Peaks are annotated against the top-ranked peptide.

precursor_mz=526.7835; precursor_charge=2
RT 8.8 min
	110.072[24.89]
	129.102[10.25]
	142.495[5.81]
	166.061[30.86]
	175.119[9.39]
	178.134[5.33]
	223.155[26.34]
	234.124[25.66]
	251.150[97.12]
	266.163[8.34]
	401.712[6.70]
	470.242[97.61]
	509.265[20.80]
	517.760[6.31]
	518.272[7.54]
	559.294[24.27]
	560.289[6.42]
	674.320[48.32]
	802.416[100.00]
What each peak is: {"175.119": "y1", "559.294": "y4", "674.320": "y5", "802.416": "y6", "401.712": "y6^2", "470.242": "y7^2", "251.150": "b2", "223.155": "a2", "518.272": "precursor-NH3^2", "266.163": "internal HK", "110.072": "imm(H)"}
Best match: LHKDQQQR
Probability: 99%
Monoisotopic mass: 1051.5523 Da; Share of listed intensity explained: 80%; Bond coverage: 5 of 7; Observed mass: 1051.552 Da

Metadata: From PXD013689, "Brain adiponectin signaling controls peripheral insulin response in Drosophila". Derived from Drosophila melanogaster. The sample: material: whole larvae lysate; extract: anti-Myc immunoprecipitation. The proteins had been digested by trypsin. Instrument of acquisition: Q Exactive.